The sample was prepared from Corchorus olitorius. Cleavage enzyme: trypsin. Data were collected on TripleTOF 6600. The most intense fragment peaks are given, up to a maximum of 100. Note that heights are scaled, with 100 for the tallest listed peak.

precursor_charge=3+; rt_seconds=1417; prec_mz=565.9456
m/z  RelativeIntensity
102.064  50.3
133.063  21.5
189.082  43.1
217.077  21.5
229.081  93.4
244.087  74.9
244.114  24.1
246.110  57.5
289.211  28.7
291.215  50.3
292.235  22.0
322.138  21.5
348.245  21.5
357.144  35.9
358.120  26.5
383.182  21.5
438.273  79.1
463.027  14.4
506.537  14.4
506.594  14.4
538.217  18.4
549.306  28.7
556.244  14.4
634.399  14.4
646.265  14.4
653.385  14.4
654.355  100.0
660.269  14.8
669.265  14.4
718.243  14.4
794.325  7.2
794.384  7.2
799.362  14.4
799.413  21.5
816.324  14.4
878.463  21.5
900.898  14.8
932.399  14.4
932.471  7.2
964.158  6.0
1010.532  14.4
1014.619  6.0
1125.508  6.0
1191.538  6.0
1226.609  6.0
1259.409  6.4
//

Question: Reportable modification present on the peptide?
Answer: Yes, acetylation on the N-terminus and an iTRAQ 4-plex tag on K13.

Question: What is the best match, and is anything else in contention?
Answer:
  [+42.0106]-ADQLTDDQISEFK[+144.1021], 99%

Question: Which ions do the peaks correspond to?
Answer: 654.355 y4 | 229.081 b2 | 291.215 y1 | 357.144 b3 | 549.306 y3-H2O | 878.463 y6-NH3 | 669.265 b6-NH3 | 1010.532 y7 | 1226.609 y9

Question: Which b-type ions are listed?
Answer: b2 and b3.